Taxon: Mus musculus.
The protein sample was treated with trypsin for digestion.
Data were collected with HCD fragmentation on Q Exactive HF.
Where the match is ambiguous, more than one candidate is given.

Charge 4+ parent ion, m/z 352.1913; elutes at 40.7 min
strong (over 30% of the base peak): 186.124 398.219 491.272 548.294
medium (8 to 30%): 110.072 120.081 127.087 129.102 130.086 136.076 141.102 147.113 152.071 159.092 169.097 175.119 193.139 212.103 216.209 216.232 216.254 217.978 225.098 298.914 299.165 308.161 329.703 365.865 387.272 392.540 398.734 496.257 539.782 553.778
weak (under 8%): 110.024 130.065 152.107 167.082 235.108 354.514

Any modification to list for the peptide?
No reportable modification.

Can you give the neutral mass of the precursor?
1404.736 Da = 4 × (m/z − 1.00728).

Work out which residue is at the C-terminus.
Arginine (R)

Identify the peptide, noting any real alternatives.
NVPNWHRDLVR, very strong

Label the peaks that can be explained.
110.072	imm. H
159.092	imm. W
175.119	y1+
186.124	a2+
212.103	internal PN
298.914	y9++++
299.165	y9++++ 13C
329.703	y5++
365.865	y8+++
387.272	y3+
398.219	y9+++
491.272	y7++
539.782	y8-NH3++
548.294	y8++